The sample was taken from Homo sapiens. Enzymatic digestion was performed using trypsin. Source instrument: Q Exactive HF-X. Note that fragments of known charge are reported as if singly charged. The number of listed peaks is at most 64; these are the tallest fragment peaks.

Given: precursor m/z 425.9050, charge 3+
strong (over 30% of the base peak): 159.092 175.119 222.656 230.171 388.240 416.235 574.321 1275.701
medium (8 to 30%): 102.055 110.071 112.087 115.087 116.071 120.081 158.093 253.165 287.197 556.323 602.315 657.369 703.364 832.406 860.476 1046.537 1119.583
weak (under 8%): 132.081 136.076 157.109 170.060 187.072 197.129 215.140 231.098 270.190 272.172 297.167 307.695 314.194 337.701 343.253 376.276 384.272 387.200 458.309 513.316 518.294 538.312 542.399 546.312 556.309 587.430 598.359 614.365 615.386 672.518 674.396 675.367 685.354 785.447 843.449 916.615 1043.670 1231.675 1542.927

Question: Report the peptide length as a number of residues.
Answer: Number of residues: 8.

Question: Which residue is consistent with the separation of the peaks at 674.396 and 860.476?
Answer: The gap comes to 186.080. The residue that fits is tryptophan (W), residue mass 186.079.

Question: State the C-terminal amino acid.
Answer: Arginine (R).

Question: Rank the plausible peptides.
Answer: (tmt)-GEWTELRR
Conf.: 99%
Lower-ranked matches: none found

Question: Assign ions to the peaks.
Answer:
y1 +R 175.119
y3 2+ +LR 222.656
y5 +TE 674.396
y5 2+ 337.701
y6 +W 860.476
b2 +(tmt)-GE 416.235
b3 +W 602.315
b4 +T 703.364
b5 +E 832.406
y1-H2O 157.109
y1-NH3 158.093
y2-NH3 314.194
y4-NH3 556.323
y5-NH3 657.369
y6-NH3 843.449
b4-H2O 685.354
a2 388.240
a3 574.321
a4 675.367
precursor 1275.701
int(TE) 231.098
E immonium 102.055
R-NH3 immonium 112.087
W immonium 159.092
whole tag 230.171

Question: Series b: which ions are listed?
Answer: b2, b3, b4 and b5.

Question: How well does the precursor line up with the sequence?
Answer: Computed m/z 425.9051, giving -0.2 ppm error.